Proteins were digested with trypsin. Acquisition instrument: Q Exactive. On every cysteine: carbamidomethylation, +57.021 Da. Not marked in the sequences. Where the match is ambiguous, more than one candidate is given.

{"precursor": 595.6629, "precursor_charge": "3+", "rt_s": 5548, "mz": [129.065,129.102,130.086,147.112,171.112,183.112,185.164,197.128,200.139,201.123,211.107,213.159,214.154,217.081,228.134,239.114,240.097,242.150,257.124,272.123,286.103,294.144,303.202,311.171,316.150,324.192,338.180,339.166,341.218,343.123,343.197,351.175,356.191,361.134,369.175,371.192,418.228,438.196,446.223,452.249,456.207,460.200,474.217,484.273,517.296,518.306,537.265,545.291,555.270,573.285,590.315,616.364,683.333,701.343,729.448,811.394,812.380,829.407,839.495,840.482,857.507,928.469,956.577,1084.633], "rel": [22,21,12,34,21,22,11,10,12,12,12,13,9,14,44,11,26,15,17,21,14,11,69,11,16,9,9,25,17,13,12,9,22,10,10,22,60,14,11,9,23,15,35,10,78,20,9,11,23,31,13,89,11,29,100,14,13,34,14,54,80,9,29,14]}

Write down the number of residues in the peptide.
It has 17 residues.

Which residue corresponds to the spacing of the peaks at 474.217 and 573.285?
The gap is 99.068, which matches valine (V), residue mass 99.068.

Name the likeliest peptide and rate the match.
LGSSEVQQVQLVVDGVK
Conf.: almost certain

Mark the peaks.
129.102  y1-18
130.086  y1-17
147.112  y1
171.112  b2
185.164  internal-LV-28
200.139  internal-VQ-28
213.159  internal-LV
214.154  internal-QL-28
217.081  internal-SE
228.134  internal-VQ
242.150  internal-QL
257.124  internal-QQ
272.123  internal-VDG
303.202  y3
316.150  internal-SEV
341.218  internal-VQL
356.191  internal-VQQ
361.134  internal-GSSE
371.192  internal-VVDG
418.228  y4
446.223  a5
456.207  b5-18
474.217  b5
517.296  y5
545.291  a6
555.270  b6-18
573.285  b6
616.364  y6
683.333  b7-18
701.343  b7
729.448  y7
811.394  b8-18
812.380  b8-17
829.407  b8
839.495  y8-18
840.482  y8-17
857.507  y8
928.469  b9
956.577  y9
1084.633  y10

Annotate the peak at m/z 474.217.
The ion at m/z 474.217 is b5, corresponding to the first 5 residues (LGSSE), charge 1+.